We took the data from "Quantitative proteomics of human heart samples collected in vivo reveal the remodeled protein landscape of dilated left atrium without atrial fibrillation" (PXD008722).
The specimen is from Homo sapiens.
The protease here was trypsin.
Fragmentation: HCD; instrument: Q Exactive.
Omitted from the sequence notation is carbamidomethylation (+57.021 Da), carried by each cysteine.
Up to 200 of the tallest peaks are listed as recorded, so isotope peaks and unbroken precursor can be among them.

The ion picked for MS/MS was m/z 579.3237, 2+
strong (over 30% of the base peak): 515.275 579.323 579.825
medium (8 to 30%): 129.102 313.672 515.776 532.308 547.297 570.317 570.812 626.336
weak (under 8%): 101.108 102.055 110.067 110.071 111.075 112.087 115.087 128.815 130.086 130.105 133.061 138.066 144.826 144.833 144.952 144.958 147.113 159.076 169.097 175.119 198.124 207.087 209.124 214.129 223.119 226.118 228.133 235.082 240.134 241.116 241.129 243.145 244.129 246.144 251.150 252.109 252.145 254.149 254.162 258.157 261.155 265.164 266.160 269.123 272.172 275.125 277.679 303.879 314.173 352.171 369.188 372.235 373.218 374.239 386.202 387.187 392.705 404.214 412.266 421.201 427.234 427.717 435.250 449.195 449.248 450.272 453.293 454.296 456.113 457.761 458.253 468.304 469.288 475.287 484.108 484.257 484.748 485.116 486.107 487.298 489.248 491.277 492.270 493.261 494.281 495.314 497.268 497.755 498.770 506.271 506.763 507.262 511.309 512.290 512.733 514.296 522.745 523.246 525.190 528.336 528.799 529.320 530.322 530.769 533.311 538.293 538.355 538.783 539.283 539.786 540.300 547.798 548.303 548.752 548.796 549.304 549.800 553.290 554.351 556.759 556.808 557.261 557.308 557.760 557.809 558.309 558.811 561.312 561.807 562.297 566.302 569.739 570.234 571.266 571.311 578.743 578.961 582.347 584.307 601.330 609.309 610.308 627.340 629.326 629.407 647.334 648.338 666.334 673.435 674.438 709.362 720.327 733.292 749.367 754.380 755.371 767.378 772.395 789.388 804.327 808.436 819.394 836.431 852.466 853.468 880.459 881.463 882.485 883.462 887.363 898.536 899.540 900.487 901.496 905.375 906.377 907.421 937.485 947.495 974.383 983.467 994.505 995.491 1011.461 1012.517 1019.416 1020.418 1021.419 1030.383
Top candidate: TRPRN(deam)GTLNK (confidence 99%)
PTMs: deamidation on N5
Molecular formula: C47H84N18O16
Bonds covered: 8 of 9
Protein match: Scaffold protein ILK (ILK, Q13418)
Taxon: Homo sapiens
Observed mass: 1156.633 Da
Order not shown by the fragments: P3-R4
Interpreted peaks: parent^2 (579.323), parent^2+i (579.825), parent-NH3^2 (570.812), y5 (532.308), parent-H2O^2 (570.317), y1-H2O (129.102), b5^2 (313.672), b5 (626.336), y8 (900.487), parent-NH3^2+i (571.311), b2-NH3 (241.129), b9^2 (506.271), y2 (261.155), y1 (147.113), y5+i (533.311), b2 (258.157), b4 (511.309), y6 (647.334), b5-NH3 (609.309), y1-NH3 (130.086), b8-NH3 (880.459), b5+i (627.340), y5-H2O (514.296), y8+i (901.496), b9-NH3 (994.505), b5^2+i (314.173), b7-NH3 (767.378), y2-NH3 (244.129), b8^2 (449.248), y8-NH3 (883.462), y3 (374.239), b9-H2O^2 (497.268), b9-NH3^2 (497.755), b8-NH3+i (881.463), y6+i (648.338), b7^2 (392.705), y6-H2O (629.326), y8-H2O (882.485), y1-H2O+i (130.105), internal GTLN (386.202), y2-H2O (243.145), internal PRN(deam) (369.188), imm R-NH3 (112.087), internal RP (254.162), b4-NH3 (494.281), b6-NH3 (666.334), b5-NH3+i (610.308), y9^2 (528.799), internal N(deam)GTL (387.187), y4 (475.287), internal GT (159.076), imm K (101.108), internal LN (228.133)